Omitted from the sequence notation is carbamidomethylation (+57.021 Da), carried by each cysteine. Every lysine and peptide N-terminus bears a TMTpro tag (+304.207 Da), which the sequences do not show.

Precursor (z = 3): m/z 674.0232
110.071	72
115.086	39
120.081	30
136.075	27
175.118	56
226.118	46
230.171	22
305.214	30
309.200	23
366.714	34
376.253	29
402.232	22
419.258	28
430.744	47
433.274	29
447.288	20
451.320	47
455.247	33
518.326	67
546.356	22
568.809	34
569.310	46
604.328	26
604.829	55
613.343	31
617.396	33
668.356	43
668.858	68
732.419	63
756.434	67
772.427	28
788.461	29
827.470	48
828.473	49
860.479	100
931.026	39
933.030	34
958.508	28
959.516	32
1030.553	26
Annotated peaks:
| m/z | ion |
|---|---|
| 175.118 | y1 |
| 756.434 | y7 |
| 827.470 | y8 |
| 958.508 | y9 |
| 376.253 | b1 |
| 447.288 | b2 |
| 518.326 | b3 |
| 617.396 | b4 |
| 732.419 | b5 |
| 860.479 | b7 |
| 668.356 | prec-NH3+++ |
| 305.214 | intact tag |
| 828.473 | y8 13C |
| 959.516 | y9 13C |
Top hit: AAAVDAGMAMAGQSPVLR
Confidence: confident
Lower-ranked matches: n/a
Elemental formula: C79[13C]7H147N23[15N]2O26S2
Calculated monoisotopic mass: 2019.0566 Da
Precursor mass error: -4.4 ppm
Intensity explained: 42%
From protein: Polypyrimidine tract-binding protein 1 (PTBP1, P26599)
Protein positions: 168-185
Precursor neutral mass: 2019.048 Da

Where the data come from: Sample from Homo sapiens. Conditions of this sample: material: cells. The enzyme used for digestion was trypsin. Which fragmentation method? HCD.